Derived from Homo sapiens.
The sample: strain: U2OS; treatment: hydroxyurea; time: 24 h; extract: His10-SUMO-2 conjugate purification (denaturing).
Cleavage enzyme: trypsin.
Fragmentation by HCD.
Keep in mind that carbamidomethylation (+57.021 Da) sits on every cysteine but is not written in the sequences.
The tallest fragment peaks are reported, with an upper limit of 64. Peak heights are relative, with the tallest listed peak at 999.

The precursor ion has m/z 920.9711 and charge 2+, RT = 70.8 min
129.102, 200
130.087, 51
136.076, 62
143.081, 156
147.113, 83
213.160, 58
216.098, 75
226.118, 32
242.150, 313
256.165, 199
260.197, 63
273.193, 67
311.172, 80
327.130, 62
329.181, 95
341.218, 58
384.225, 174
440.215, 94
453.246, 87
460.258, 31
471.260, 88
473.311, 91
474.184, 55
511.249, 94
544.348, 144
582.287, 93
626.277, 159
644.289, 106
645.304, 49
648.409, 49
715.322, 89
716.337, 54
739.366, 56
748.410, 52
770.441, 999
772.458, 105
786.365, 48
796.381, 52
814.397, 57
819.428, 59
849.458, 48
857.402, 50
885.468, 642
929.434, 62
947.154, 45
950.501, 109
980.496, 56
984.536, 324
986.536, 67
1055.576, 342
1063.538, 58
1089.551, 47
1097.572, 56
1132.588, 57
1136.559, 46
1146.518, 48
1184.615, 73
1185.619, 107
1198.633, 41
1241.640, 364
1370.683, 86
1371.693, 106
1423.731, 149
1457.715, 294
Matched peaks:
147.11 y1
260.20 y2
473.31 y4
544.35 y5
770.44 y7
885.47 y8
984.54 y9
1055.58 y10
1184.62 y11
1241.64 y12
1370.68 y13
1457.72 y14
143.08 b1
256.17 b2
384.23 b3
471.26 b4
786.37 b7
857.40 b8
129.10 y1-H2O
130.09 y1-NH3
453.25 b4-H2O
582.29 b5-H2O
213.16 int(VI)
216.10 int(QS)
242.15 int(LQ)
311.17 int(LQS-H2O)
329.18 int(LQS)
511.25 int(PEANV)
1185.62 y11 13C
1371.69 y13 13C
Candidates, best first:
1. (carb)-VLQSEGEAVDPEANVIK | almost certain, 99%
PTMs: carbamylation on the N-terminus | Matched intensity: 71% | Protein: MAX gene-associated protein (MGA, Q8IWI9) | Residues: 1993-2009 | Organism: Homo sapiens | Order taken from the database: P11-E12, N14-V15